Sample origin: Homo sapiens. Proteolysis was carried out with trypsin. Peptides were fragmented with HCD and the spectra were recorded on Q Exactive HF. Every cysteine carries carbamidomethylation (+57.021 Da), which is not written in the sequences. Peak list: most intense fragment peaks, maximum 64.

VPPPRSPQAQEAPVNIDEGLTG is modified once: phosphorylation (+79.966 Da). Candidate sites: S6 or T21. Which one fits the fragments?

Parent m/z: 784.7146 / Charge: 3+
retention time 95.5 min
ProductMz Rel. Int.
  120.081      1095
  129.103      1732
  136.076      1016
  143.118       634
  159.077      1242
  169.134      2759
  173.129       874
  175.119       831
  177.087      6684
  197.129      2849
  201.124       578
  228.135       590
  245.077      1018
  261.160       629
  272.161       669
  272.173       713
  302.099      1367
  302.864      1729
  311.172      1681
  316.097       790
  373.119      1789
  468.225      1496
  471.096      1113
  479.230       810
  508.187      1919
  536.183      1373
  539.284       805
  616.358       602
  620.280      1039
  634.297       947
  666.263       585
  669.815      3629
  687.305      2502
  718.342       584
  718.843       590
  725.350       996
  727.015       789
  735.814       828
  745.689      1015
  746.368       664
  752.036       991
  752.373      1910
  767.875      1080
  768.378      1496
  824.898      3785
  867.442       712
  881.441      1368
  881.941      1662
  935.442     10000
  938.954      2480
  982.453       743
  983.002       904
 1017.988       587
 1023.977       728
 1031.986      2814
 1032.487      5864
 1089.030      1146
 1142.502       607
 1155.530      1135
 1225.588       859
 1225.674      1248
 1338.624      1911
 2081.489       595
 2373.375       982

A fit to y2 at 177.087, b12^2+ at 669.815 and b15^2+ at 824.898 is obtained with S6 and not with T21. The answer is S6, corresponding to VPPPRS[Phospho]PQAQEAPVNIDEGLTG.

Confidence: very high
Explained peaks: 159.08 is y2-18, 169.13 is a2, 177.09 is y2, 197.13 is b2, 272.16 is y3-18, 302.10 is internal DEG, 311.17 is internal PVN, 539.28 is internal PVNID, 616.36 is b6-98, 634.30 is b11^2+, 669.82 is b12^2+, 718.34 is b13^2+, 718.84 is b13^2+ iso1, 767.88 is b14^2+, 768.38 is b14^2+ iso1, 824.90 is b15^2+, 881.44 is b16^2+, 881.94 is b16^2+ iso1, 938.95 is b17^2+, 983.00 is b19-98^2+, 1031.99 is b19^2+, 1032.49 is b19^2+ iso1, 1338.62 is b12